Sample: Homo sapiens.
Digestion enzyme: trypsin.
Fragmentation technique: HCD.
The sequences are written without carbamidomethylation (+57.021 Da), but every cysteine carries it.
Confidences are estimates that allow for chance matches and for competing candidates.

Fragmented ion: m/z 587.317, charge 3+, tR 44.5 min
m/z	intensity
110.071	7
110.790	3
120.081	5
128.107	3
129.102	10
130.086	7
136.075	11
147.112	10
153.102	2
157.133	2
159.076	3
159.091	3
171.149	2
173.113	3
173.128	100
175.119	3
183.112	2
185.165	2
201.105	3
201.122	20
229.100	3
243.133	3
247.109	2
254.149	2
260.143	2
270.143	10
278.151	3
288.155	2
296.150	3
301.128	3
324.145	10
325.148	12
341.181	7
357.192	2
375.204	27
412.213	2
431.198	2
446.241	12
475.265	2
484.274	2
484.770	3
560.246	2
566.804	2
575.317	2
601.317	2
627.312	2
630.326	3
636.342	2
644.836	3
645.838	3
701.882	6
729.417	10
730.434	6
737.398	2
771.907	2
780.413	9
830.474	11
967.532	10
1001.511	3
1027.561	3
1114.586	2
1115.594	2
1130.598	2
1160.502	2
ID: SLSALSAYHTGLIAPMK
Probability correct: 0.99
Explained intensity: 71% | Cleavages seen: 11 of 16 | Protein: GATOR2 complex protein WDR59 (WDR59, Q6PJI9) | Residues: 572-588 | Observed mass: 1758.929 Da | Residues whose order the peaks leave open: S1-L2, A4-L5, S6-A7, T10-L12
Identified fragments: imm(H) at 110.071; y1-H2O at 129.102; y1-NH3 at 130.086; imm(Y) at 136.075; y1 at 147.112; internal SA at 159.076; a2 at 173.128; b2-H2O at 183.112; internal PM-CO at 201.105; b2 at 201.122; internal PM at 229.100; y2-H2O at 260.143; b3-H2O at 270.143; y2 at 278.151; b3 at 288.155; internal YH at 301.128; b4-H2O at 341.181; y3-H2O at 357.192; y3 at 375.204; y4 at 446.241; y9-H2O++ at 475.265; y9++ at 484.274; b12++ at 601.317; y12++ at 644.836; y15-NH3++ at 771.907; y15++ at 780.413; y8 at 830.474; y9 at 967.532; y10 at 1130.598